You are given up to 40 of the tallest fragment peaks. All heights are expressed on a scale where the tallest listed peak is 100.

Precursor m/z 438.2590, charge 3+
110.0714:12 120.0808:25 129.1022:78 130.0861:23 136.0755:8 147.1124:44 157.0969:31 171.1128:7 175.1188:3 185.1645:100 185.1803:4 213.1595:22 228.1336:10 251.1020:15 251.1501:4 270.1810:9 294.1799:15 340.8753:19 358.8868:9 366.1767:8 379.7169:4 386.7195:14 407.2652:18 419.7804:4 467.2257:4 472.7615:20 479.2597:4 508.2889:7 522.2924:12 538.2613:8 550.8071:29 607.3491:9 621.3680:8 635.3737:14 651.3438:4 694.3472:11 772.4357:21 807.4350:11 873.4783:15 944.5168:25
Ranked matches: {"VLGVATHLDLFK": "99%"}
PTMs: none | Elemental formula: C62H101N15O16 | Mass error: +0.1 ppm | Share of listed intensity explained: 83% | Cleavages seen: 11 of 11 | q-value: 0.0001 | Protein match: Ribosome biogenesis protein BMS1 (BMS1, Q08965) | Location: 167-178 | Organism: Saccharomyces cerevisiae | Neutral mass: 1311.755 Da
Explained peaks: {"110.0714": "imm(H)", "120.0808": "imm(F)", "129.1022": "y1-H2O", "130.0861": "y1-NH3", "147.1124": "y1", "157.0969": "internal GV", "171.1128": "internal LG", "185.1645": "a2", "213.1595": "b2", "228.1336": "internal GVA", "251.1501": "internal HL", "270.1810": "b3", "294.1799": "y2", "366.1767": "internal HLD", "386.7195": "y6 2+", "407.2652": "y3", "467.2257": "internal THLD", "472.7615": "y8 2+", "479.2597": "internal HLDL", "522.2924": "y4", "550.8071": "y10 2+", "607.3491": "y11 2+", "635.3737": "y5", "772.4357": "y6", "873.4783": "y7", "944.5168": "y8"}

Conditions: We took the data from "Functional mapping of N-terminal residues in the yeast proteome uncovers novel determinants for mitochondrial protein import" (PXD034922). The sample was prepared from Saccharomyces cerevisiae. Conditions of this sample: strain: BY4741; material: cells; genotype: NAT3-protein A tagged; treatment: bait Nat3p (NatB); extract: IgG affinity purification of translating ribosomes (sel-TRAP). Enzyme used for proteolysis: trypsin. Instrument: Q Exactive (fragmentation by HCD).